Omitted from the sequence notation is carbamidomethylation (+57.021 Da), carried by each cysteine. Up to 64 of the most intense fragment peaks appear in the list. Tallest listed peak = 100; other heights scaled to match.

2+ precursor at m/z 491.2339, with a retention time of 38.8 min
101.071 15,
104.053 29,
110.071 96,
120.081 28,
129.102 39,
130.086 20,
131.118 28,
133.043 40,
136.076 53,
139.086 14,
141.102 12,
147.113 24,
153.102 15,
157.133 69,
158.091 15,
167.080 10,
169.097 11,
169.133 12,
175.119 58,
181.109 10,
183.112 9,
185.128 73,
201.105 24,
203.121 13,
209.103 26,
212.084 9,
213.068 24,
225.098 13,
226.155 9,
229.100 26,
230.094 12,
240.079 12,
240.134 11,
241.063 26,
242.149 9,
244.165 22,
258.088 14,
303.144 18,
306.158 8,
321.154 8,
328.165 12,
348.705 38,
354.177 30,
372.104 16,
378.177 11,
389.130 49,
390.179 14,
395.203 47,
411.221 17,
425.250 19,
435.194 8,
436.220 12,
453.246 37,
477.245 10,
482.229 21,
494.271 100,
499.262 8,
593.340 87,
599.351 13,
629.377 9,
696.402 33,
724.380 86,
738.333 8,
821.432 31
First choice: CPMVVGYR - confident
Mods: only the fixed ones | Formula: C42H68N12O11S2 | Calculated mass: 980.4572 Da | Explained intensity: 46% | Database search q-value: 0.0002 | Residues the ladder does not order: G6-Y7
Peak annotations: 175.119 is y1; 395.203 is y3; 494.271 is y4; 593.340 is y5; 724.380 is y6; 821.432 is y7; 411.221 is y7++; 258.088 is b2; 389.130 is b3; 158.091 is y1-NH3; 321.154 is y2-NH3; 378.177 is y3-NH3; 477.245 is y4-NH3; 354.177 is y6-NH3++; 240.079 is b2-H2O; 133.043 is a1; 230.094 is a2; 482.229 is parent-H2O++; 201.105 is int. PM-CO; 229.100 is int. PM; 104.053 is imm. M; 136.076 is imm. Y

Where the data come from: The protein sample was treated with trypsin for digestion. Tandem mass spectra were obtained on Q Exactive HF by means of HCD fragmentation.